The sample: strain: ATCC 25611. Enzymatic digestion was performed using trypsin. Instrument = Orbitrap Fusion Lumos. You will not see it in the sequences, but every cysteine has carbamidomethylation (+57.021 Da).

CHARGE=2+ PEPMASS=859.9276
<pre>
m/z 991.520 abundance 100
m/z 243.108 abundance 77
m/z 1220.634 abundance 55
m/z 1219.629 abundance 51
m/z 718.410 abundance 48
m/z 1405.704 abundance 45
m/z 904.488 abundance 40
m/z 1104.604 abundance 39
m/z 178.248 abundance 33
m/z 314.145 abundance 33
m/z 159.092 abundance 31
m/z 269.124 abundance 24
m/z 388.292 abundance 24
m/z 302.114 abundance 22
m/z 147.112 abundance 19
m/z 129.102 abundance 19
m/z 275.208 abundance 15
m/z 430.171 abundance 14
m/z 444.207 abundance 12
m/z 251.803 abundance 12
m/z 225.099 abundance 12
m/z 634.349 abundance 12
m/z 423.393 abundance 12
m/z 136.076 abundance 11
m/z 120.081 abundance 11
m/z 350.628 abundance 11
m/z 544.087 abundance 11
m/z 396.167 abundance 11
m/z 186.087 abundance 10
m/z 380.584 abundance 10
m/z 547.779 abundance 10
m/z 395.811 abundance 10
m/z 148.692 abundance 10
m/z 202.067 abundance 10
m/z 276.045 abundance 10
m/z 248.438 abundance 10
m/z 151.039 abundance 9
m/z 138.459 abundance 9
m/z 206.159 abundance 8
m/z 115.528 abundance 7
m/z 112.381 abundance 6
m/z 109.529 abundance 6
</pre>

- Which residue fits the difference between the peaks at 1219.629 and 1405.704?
  It works out to 186.075, which fits tryptophan (W) (residue mass 186.079).

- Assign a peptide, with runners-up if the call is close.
  ANGAWDISWGGTDLKK 0.99

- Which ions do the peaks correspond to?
  y9 991.520
b3 243.108
y11+i 1220.634
y11 1219.629
y7 718.410
y12 1405.704
y8 904.488
y10 1104.604
b4 314.145
immonium W 159.092
y3 388.292
WD internal 302.114
y1 147.112
y1-H2O 129.102
y2 275.208
GAWD internal 430.171
b3-H2O 225.099
b2 186.087

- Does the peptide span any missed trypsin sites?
  Number missed: 1, directly after K15.

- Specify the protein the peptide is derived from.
  DUF5115 domain-containing protein (D2S45_06690, A0A424Z879), residues 410 to 425; the same sequence is also encoded elsewhere (other genes: 11).

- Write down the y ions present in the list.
  y1, y2, y3, y7, y8, y9, y10, y11 and y12.